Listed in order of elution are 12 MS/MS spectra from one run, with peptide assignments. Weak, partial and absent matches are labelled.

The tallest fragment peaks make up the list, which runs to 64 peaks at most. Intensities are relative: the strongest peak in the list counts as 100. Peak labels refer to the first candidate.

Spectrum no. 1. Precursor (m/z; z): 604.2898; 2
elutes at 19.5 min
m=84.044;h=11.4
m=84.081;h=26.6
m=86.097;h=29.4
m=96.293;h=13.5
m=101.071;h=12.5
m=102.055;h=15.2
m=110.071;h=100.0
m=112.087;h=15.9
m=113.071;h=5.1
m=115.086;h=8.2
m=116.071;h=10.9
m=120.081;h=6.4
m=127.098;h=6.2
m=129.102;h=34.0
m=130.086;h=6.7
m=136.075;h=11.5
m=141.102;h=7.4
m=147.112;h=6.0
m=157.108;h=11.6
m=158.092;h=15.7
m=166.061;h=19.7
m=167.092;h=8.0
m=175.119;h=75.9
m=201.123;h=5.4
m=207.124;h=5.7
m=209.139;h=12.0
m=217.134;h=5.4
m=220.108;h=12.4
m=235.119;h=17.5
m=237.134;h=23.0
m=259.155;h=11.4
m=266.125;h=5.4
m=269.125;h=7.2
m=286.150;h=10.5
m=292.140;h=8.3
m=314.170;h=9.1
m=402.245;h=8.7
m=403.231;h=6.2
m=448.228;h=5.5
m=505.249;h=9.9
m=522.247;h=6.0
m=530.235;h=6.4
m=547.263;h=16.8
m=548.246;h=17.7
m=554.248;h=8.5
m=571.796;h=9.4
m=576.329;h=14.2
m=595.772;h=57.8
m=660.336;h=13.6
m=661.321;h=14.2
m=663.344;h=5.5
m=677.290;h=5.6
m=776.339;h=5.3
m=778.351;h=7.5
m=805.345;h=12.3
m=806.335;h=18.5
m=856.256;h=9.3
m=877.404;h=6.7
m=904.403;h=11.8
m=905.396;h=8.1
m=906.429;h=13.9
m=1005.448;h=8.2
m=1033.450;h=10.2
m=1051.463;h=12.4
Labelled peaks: 175.119 y1 +R; 402.245 y3 +VQ; 660.336 y5 +EE; 904.403 y7 +Q(+0.98)D; 1051.463 y8 +F; 548.246 b4; 677.290 b5 +E; 806.335 b6 +E; 905.396 b7 +V; 1033.450 b8 +Q; 157.108 y1-H2O; 158.092 y1-NH3; 286.150 y2-NH3; 530.235 b4-H2O; 877.404 a7; 595.772 precursor-NH3(2+); 84.044 immonium E-H2O; 101.071 immonium Q; 102.055 immonium E; 112.087 immonium R-NH3; 120.081 immonium F
First choice: RFQ(+0.98)DEEVQR
Chance of being right: 45%
Competing matches: RFQDEEVQ(+0.98)R (5%)
The doubt is over which residue is modified.
Measured neutral mass: 1206.565 Da

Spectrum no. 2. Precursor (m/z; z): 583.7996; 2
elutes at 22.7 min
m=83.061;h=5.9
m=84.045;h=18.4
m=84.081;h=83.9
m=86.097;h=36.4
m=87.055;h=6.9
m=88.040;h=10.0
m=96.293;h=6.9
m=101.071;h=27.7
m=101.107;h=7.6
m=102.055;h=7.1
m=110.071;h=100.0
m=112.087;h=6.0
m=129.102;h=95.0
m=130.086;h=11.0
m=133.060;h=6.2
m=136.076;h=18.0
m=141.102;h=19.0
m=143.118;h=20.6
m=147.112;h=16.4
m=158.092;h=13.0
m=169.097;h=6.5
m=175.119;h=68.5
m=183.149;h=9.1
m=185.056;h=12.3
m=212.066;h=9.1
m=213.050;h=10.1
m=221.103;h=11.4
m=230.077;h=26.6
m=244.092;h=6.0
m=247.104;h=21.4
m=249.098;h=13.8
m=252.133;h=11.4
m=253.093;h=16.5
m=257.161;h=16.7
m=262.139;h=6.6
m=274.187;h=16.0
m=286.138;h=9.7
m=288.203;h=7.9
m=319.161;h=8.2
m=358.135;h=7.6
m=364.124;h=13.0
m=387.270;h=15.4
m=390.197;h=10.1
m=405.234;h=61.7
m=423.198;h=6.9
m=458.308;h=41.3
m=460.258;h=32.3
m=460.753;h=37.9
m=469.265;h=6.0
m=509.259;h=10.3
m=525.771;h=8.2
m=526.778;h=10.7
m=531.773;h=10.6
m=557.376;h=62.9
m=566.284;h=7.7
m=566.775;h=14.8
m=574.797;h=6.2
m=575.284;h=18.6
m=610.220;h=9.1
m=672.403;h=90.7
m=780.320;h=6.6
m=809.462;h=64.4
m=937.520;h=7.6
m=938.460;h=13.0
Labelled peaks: 175.119 y1 +R; 274.187 y2 +V; 387.270 y3 +I; 458.308 y4 +A; 557.376 y5 +V; 672.403 y6 +D; 809.462 y7 +H; 405.234 y7(2+); 937.520 y8 +Q; 469.265 y8(2+); 526.778 y9(2+) +N(+0.98); 230.077 b2 +NN(+0.98); 358.135 b3 +Q; 610.220 b5 +HD; 780.320 b7 +VA; 158.092 y1-NH3; 257.161 y2-NH3; 460.258 y8-H2O(2+); 460.753 y8-NH3(2+); 212.066 b2-H2O; 213.050 b2-NH3; 87.055 a1; 574.797 precursor-H2O(2+); 575.284 precursor-NH3(2+); 244.092 N(+0.98)Q internal; 253.093 HD internal; 286.138 DVA internal; 423.198 HDVA internal; 84.045 immonium Q-NH3; 86.097 immonium L/I; 88.040 immonium D; 101.071 immonium Q; 110.071 immonium H; 112.087 immonium R-NH3
First choice: NN(+0.98)QHDVAIVR
Chance of being right: 90%
Competing matches: N(+0.98)NQHDVAIVR (5%)
The doubt is over which residue is modified.
Calculated monoisotopic mass: 1165.5840 Da | Measured neutral mass: 1165.585 Da | Order not fixed by the main ion series: none

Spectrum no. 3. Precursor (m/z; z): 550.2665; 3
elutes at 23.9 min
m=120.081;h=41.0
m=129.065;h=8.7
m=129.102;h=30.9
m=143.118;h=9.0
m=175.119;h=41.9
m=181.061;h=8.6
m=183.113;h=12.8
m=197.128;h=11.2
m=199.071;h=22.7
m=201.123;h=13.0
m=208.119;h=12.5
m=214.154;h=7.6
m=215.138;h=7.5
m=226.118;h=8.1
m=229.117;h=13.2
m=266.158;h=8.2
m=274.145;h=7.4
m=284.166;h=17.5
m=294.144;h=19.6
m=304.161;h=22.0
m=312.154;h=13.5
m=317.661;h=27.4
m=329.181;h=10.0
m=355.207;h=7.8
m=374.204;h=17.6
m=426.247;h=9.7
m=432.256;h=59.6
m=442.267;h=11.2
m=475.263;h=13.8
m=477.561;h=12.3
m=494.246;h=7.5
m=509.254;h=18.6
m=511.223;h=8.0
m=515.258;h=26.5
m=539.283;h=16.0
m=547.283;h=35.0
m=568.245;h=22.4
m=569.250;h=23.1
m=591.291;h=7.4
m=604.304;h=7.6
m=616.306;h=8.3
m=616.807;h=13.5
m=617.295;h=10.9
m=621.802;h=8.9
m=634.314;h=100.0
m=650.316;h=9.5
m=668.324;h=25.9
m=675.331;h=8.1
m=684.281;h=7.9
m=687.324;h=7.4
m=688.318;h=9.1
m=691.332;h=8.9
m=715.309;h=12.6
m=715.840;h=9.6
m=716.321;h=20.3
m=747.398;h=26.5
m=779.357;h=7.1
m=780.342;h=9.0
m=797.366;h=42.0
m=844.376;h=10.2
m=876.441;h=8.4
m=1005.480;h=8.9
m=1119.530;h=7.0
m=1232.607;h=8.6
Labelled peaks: 175.119 y1 +R; 304.161 y2 +E; 432.256 y3 +K; 547.283 y4 +D; 274.145 y4(2+); 634.314 y5 +S; 317.661 y5(2+); 747.398 y6 +L; 374.204 y6(2+); 876.441 y7 +E; 1005.480 y8 +E; 1119.530 y9 +N; 1232.607 y10 +L; 616.807 y10(2+); 208.119 y3-NH3(2+); 616.306 y5-H2O; 143.118 a1; 183.113 LS-H2O internal; 201.123 LS internal
First choice: (+57.02)-LDMLNEELSDKER
Chance of being right: 55%
Competing matches: LDM(+57.02)LNEELSDKER (20%)
The doubt is over which residue is modified.
Measured neutral mass: 1647.778 Da

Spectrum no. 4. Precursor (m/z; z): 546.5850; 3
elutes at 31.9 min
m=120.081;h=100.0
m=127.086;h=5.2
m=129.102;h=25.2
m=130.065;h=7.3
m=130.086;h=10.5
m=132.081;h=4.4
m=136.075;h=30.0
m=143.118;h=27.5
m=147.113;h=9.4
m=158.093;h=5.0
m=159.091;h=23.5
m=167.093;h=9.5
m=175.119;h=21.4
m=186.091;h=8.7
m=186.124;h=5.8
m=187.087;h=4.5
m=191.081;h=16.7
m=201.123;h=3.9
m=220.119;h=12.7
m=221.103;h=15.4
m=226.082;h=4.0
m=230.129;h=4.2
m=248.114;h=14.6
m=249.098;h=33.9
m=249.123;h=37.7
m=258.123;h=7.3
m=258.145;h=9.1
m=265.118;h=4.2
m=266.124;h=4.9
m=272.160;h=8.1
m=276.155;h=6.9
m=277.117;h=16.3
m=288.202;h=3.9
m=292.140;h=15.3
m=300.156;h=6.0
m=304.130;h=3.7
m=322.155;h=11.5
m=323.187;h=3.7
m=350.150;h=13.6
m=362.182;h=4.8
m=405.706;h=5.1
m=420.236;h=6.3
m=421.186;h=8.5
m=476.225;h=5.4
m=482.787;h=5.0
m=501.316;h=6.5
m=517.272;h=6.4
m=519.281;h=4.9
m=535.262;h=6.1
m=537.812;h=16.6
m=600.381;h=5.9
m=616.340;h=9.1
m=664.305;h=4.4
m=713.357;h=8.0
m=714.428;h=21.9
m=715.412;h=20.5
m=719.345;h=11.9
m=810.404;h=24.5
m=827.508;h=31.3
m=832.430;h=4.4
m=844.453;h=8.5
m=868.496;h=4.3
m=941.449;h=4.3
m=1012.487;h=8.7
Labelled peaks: 147.113 y1 +K; 276.155 y2 +E; 519.281 y4 +KD; 713.357 y5 +H(+57.02); 810.404 y6 +P; 405.706 y6(2+); 941.449 y7 +M; 1012.487 y8 +A; 277.117 b2 +FE; 129.102 y1-H2O; 130.086 y1-NH3; 258.145 y2-H2O; 187.087 y3-H2O(2+); 249.123 a2; 420.236 PH(+57.02)K internal; 421.186 YWA internal; 535.262 PH(+57.02)KD internal; 664.305 PH(+57.02)KDE internal; 120.081 immonium F; 136.075 immonium Y; 159.091 immonium W
First choice: FEYWAMPH(+57.02)KDEK
Chance of being right: 70%
Measured neutral mass: 1636.733 Da

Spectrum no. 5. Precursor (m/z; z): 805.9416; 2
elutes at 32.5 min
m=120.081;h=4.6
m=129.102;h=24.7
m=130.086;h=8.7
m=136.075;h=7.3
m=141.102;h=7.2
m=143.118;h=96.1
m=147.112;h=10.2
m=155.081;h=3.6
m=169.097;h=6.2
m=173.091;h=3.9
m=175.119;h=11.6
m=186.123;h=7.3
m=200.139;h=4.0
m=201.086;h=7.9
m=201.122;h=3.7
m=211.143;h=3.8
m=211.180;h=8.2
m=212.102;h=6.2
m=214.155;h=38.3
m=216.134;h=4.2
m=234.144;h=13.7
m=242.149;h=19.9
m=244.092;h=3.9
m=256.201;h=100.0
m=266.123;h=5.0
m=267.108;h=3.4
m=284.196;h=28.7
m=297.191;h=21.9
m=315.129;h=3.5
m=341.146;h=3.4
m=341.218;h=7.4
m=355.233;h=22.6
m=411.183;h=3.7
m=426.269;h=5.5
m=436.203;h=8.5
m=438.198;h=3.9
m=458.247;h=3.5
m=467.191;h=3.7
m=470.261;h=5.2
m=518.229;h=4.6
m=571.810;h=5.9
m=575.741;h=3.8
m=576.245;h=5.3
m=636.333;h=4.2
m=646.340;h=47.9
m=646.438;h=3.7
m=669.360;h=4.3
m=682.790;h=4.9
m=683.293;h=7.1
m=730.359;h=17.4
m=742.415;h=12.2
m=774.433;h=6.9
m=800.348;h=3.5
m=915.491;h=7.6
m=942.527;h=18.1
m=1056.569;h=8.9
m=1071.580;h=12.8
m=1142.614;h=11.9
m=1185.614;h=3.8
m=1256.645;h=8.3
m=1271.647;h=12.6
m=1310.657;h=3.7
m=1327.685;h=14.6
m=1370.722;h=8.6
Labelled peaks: 147.112 y1 +K; 234.144 y2 +S; 436.203 y4 +SD; 646.340 y6 +PL; 774.433 y7 +K; 942.527 y9 +PA; 1056.569 y10 +N; 1185.614 y11 +E; 1256.645 y12 +A; 1327.685 y13 +A; 284.196 b2 +(+57.02)-LI; 355.233 b3 +A; 426.269 b4 +A; 669.360 b6 +EN; 129.102 y1-H2O; 130.086 y1-NH3; 216.134 y2-H2O; 1310.657 y13-NH3; 143.118 a1; 256.201 a2; 141.102 PA-CO internal; 169.097 PA internal; 173.091 AE-CO internal; 200.139 AK internal; 201.086 AE internal; 201.122 LS internal; 211.143 PL internal; 212.102 NP internal; 244.092 EN internal; 297.191 PAK internal; 315.129 AEN internal; 341.146 ENP internal
First choice: (+57.02)-LIAAENPAKPLSDSK
Chance of being right: 70%
Measured neutral mass: 1609.869 Da

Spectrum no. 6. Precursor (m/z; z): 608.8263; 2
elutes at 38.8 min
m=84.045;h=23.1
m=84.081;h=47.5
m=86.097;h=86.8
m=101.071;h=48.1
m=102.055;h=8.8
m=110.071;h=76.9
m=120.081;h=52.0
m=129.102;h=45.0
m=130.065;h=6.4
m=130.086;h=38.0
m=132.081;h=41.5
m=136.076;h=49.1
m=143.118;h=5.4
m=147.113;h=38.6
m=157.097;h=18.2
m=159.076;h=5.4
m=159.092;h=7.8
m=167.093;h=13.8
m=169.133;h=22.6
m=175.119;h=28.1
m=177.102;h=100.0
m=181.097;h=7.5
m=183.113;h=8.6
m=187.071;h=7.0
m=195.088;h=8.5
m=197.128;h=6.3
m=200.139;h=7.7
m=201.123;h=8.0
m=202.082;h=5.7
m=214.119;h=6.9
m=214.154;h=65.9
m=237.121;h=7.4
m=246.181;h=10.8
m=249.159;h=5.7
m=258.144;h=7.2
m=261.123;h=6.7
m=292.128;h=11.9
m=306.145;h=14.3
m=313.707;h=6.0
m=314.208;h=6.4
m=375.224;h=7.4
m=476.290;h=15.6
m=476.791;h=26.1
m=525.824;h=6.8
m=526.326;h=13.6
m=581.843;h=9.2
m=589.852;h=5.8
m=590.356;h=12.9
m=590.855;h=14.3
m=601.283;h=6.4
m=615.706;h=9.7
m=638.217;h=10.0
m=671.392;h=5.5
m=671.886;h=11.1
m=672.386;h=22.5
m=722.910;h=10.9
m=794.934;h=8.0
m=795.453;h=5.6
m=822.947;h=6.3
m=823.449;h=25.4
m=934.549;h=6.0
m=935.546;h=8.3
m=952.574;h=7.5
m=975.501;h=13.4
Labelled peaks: 147.113 y1 +K; 375.224 y3 +VE; 975.501 y9; 129.102 y1-H2O; 130.086 y1-NH3; 258.144 y2-H2O; 101.071 a1; 214.154 a2; 84.045 immonium E-H2O; 84.081 immonium K-NH3; 86.097 immonium L/I; 102.055 immonium E
First choice: (+57.02)-AIGEVTDVVEK
Chance of being right: 40%
Measured neutral mass: 1215.638 Da

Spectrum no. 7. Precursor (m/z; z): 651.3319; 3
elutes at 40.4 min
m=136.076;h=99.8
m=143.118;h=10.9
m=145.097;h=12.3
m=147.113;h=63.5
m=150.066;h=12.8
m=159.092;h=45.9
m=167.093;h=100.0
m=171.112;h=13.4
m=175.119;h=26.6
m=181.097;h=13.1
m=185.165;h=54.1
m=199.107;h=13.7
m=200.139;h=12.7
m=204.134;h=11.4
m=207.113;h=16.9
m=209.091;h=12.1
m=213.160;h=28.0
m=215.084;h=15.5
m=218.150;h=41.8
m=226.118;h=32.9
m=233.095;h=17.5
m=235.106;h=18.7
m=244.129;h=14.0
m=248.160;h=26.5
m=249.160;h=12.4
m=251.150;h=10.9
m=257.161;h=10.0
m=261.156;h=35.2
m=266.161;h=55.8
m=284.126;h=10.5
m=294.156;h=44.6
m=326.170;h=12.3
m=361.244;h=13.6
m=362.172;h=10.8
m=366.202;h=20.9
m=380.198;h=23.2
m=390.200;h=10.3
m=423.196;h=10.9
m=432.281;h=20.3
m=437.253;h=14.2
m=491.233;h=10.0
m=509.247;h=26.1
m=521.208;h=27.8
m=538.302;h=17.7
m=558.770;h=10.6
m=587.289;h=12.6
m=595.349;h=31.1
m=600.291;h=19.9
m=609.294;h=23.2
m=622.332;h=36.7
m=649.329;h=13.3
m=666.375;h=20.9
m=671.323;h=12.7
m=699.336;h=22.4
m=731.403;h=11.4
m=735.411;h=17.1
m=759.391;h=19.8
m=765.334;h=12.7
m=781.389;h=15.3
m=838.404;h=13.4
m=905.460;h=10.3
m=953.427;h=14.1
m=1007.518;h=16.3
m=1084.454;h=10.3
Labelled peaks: 147.113 y1 +K; 261.156 y2 +N; 1007.518 y10; 294.156 b2 +(+57.02)-HV; 509.247 b4 +SQ; 622.332 b5 +L; 759.391 b6 +H; 380.198 b6(2+); 558.770 b10(2+); 609.294 b11(2+) +T; 244.129 y2-NH3; 491.233 b4-H2O; 600.291 b11-H2O(2+); 699.336 b13-H2O(2+); 167.093 a1; 266.161 a2; 171.112 TP-CO internal; 181.097 TP-H2O internal; 199.107 TP internal; 251.150 LH internal; 362.172 PTY internal; 136.076 immonium Y; 159.092 immonium W
First choice: (+57.02)-HVSQLHWGGGTPTYLNK
Chance of being right: 35%
Competing matches: H(+57.02)VSQLHWGGGTPTYLNK (35%)
The doubt is over which residue is modified.
Measured neutral mass: 1950.974 Da

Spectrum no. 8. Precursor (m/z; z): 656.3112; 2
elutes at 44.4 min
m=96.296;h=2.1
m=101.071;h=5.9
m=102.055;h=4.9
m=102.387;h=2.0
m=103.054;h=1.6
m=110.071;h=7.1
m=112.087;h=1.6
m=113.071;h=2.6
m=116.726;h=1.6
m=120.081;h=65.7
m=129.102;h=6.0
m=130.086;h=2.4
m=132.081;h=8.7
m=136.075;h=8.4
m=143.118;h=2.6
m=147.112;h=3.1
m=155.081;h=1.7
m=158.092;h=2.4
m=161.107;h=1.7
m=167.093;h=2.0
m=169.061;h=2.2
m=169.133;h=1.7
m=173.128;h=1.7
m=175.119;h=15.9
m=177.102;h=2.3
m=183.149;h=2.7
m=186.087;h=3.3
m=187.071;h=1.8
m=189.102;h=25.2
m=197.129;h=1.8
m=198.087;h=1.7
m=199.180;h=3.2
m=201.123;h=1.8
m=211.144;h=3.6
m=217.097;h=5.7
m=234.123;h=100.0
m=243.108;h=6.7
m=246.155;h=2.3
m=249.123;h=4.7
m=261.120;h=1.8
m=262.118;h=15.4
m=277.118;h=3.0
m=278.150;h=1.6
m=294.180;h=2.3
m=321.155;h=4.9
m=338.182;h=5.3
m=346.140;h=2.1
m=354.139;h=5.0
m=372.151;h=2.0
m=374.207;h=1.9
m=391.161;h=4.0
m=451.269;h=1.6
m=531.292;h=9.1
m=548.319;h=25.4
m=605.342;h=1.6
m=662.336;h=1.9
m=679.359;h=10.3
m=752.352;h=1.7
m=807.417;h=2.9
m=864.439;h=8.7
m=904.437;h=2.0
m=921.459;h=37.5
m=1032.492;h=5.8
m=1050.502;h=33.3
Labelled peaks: no ion series assigned
First choice: no peptide assigned
Measured neutral mass: 1310.608 Da

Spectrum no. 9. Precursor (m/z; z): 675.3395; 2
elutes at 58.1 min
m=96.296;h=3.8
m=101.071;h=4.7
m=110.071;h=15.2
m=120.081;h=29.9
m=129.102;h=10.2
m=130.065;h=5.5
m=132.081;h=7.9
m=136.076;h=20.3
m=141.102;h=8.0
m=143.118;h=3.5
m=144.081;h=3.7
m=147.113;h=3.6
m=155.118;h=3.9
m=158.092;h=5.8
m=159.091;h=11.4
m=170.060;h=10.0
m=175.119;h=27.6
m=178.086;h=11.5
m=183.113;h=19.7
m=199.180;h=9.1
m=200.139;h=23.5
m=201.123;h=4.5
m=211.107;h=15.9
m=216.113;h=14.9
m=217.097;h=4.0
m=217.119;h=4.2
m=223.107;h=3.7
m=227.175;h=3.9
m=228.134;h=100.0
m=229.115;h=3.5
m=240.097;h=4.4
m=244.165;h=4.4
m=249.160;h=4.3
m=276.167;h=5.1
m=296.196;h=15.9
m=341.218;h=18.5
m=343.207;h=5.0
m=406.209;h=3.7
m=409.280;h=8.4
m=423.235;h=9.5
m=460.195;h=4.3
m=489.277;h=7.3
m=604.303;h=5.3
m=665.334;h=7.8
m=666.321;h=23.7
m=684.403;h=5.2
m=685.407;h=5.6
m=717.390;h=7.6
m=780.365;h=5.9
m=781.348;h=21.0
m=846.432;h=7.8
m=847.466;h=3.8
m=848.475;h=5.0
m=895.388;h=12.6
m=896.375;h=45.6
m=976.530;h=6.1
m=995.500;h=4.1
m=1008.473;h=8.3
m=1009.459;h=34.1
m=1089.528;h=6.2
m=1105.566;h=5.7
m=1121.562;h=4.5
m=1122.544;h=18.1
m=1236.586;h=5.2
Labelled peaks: 175.119 y1 +R; 276.167 y2 +T; 423.235 y3 +F; 666.321 y5 +N(+0.98)Q; 781.348 y6 +D; 896.375 y7 +D; 1009.459 y8 +L; 1122.544 y9 +L; 1236.586 y10 +N; 228.134 b2 +IN; 341.218 b3 +L; 158.092 y1-NH3; 406.209 y3-NH3; 211.107 b2-NH3; 200.139 a2; 199.180 LL-CO internal; 227.175 LL internal; 101.071 immonium Q; 120.081 immonium F
First choice: INLLDDN(+0.98)QFTR
Chance of being right: 75%
Competing matches: INLLDDNQ(+0.98)FTR (25%)
The doubt is over which residue is modified.
Measured neutral mass: 1348.664 Da

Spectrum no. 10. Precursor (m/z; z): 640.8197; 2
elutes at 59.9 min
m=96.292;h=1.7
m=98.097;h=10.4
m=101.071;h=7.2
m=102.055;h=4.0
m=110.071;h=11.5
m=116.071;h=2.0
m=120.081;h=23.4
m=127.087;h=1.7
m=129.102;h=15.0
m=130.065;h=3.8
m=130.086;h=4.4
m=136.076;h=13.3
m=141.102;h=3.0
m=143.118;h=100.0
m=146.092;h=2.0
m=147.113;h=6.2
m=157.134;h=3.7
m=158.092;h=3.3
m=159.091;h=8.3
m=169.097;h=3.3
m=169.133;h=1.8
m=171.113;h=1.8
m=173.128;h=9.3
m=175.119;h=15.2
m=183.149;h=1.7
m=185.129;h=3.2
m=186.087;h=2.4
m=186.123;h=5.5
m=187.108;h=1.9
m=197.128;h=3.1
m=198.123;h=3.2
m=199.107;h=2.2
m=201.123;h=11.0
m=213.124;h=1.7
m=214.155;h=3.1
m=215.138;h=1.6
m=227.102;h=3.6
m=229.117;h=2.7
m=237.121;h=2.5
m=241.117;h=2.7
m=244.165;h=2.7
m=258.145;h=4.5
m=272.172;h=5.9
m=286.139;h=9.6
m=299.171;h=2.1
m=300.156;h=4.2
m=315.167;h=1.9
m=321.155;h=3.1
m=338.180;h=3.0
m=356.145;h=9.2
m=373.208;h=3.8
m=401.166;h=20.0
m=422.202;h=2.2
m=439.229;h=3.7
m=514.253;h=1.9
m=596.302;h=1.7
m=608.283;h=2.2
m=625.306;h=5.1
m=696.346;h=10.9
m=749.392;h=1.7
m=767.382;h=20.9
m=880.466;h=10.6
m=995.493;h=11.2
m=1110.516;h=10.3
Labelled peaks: 175.119 y1 +R; 338.180 y2 +Y; 439.229 y3 +T; 625.306 y4 +W; 696.346 y5 +A; 767.382 y6 +A; 880.466 y7 +I; 995.493 y8 +D; 1110.516 y9 +D; 171.113 b1 +(+57.02)-L; 286.139 b2 +D; 401.166 b3 +D; 514.253 b4 +I; 158.092 y1-NH3; 321.155 y2-NH3; 422.202 y3-NH3; 608.283 y4-NH3; 143.118 a1; 258.145 a2; 157.134 IA-CO internal; 185.129 IA internal; 201.123 DI-CO internal; 229.117 DI internal; 300.156 DIA internal; 136.076 immonium Y; 159.091 immonium W
First choice: (+57.02)-LDDIAAWTYR
Chance of being right: 90%
Calculated monoisotopic mass: 1279.6197 Da | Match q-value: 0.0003 | Measured neutral mass: 1279.625 Da | Order not fixed by the main ion series: none

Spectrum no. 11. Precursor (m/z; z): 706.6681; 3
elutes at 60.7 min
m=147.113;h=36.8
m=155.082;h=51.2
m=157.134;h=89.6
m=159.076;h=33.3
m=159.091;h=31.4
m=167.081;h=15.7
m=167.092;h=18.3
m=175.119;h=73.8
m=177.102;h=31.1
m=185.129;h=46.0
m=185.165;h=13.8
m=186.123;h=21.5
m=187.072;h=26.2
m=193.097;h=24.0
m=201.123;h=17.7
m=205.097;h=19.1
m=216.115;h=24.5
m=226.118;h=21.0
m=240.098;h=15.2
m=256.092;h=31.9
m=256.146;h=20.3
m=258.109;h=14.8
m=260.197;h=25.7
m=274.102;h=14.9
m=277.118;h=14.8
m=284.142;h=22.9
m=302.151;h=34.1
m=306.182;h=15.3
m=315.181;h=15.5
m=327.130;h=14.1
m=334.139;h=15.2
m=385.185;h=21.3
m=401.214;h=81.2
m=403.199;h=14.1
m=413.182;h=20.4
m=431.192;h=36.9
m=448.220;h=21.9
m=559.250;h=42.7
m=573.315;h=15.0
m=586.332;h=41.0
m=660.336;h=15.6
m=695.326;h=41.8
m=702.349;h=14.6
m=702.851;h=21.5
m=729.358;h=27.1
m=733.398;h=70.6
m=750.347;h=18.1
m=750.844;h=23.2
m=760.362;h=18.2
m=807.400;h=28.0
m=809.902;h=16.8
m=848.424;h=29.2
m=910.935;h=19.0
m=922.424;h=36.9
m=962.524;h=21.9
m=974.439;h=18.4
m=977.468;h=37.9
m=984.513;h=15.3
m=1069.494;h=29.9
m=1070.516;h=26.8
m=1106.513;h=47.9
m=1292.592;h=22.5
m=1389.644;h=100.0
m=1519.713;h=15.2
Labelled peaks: 175.119 y1 +R; 401.214 y3 +PE; 586.332 y5 +GK; 733.398 y6 +F; 848.424 y7 +D; 977.468 y8 +E; 1106.513 y9 +E; 1292.592 y10 +W; 1389.644 y11 +P; 695.326 y11(2+); 974.439 y16(2+); 729.358 b6; 750.347 y12-H2O(2+); 750.844 y12-NH3(2+); 302.151 PGF internal; 334.139 GFE internal; 413.182 PWE internal; 431.192 PGFE internal; 448.220 DFGK internal; 559.250 PGFEQ internal; 159.091 immonium W
First choice: (+57.02)-IPGFEQPWEEDFGKPER
Chance of being right: 85%
Calculated monoisotopic mass: 2116.9854 Da | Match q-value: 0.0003 | Measured neutral mass: 2116.982 Da | Order not fixed by the main ion series: P2-Q6, G13-K14, P15-E16

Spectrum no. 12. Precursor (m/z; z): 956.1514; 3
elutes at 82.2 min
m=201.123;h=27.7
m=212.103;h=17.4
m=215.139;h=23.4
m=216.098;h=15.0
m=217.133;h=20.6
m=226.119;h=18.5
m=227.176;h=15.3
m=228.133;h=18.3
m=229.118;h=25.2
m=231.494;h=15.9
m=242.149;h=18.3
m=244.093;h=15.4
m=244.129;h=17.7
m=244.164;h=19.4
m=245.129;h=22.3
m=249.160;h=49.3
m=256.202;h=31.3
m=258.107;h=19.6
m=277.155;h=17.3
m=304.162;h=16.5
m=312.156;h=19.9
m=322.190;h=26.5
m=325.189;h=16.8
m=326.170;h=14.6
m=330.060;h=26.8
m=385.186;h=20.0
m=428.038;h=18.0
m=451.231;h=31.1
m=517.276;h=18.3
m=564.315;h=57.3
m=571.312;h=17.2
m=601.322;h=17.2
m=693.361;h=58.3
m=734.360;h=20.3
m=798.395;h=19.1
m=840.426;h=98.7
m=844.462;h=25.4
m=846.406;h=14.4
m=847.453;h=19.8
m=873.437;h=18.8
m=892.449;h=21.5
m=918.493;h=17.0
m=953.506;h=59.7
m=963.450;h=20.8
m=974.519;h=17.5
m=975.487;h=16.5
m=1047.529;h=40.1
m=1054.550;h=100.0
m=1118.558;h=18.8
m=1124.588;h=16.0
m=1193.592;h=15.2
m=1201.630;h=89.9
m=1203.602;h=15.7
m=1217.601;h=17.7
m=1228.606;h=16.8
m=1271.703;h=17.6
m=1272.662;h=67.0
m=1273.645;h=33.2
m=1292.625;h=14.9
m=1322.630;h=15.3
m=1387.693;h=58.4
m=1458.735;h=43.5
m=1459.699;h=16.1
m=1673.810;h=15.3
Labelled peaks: 304.162 y2 +ER; 451.231 y3 +F; 226.119 y3(2+); 564.315 y4 +L; 693.361 y5 +E; 840.426 y6 +F; 953.506 y7 +L; 1054.550 y8 +T; 1201.630 y9 +F; 601.322 y9(2+); 1272.662 y10 +A; 1387.693 y11 +D; 1458.735 y12 +A; 1673.810 y15 +GGT; 277.155 b2 +LY; 847.453 b7; 918.493 b8 +A; 1273.645 b24-NH3(2+); 249.160 a2; 215.139 TL internal; 216.098 GGT internal; 242.149 IAG internal; 244.129 DK internal; 258.107 ADA internal
First choice: LYN(+0.98)DKVIAGFAGGTADAFTLFELFER
Chance of being right: 75%
Measured neutral mass: 2865.432 Da

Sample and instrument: The sample was taken from Escherichia coli. Proteins were subjected to digestion with trypsin. Instrument: Q Exactive (fragmentation by HCD).